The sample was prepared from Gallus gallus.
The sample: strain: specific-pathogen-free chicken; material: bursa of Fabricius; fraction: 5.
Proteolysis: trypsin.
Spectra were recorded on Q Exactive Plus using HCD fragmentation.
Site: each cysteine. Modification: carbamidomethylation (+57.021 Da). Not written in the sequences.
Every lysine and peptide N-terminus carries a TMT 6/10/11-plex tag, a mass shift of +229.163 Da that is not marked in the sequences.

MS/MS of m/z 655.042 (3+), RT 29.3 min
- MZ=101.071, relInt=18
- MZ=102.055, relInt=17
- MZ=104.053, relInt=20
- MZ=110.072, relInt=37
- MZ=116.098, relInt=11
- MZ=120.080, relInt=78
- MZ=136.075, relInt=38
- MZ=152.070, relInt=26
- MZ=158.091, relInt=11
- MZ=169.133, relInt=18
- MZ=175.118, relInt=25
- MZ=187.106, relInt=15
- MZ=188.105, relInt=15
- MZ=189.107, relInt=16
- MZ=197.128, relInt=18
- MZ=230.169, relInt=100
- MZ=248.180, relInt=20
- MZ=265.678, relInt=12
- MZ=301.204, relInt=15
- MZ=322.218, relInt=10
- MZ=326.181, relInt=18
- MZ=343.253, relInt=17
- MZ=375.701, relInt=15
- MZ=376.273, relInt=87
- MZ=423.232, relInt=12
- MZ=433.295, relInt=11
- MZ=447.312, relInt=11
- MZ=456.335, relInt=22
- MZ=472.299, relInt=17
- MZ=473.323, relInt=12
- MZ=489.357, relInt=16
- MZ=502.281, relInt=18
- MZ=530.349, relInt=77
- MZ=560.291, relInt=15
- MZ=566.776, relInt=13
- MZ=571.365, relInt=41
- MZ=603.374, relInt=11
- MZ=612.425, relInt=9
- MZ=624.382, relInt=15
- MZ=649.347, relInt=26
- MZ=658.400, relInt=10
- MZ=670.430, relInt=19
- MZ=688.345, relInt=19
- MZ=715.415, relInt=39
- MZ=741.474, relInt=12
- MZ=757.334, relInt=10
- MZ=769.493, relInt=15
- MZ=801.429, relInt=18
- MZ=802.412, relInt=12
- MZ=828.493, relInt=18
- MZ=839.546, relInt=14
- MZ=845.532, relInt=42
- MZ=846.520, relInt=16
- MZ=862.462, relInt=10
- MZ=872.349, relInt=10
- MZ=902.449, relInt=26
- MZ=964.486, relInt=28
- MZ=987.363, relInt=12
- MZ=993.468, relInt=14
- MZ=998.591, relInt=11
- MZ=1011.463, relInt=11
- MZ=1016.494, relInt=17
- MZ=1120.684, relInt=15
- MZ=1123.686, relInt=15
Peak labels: y1 +K (376.273), y2 +G (433.295), y3 +P (530.349), y3²⁺ (265.678), y4²⁺ +L (322.218), y6 +PV (839.546), b3 +NSA (502.281), b4 +F (649.347), b7 +TCT (1011.463), b7-H2O (993.468), imm. F (120.080), whole tag (230.169)
Assignment: NSAFTCTLPVLPGK - firm, 99%
Modified residues: only the fixed ones; Theoretical neutral mass: 1962.1014 Da; Share of listed intensity explained: 33%; Bonds covered: 8 of 13; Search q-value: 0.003; Observed mass: 1962.104 Da; Residues the ladder does not order: N1-A3, T5-T7, P9-V10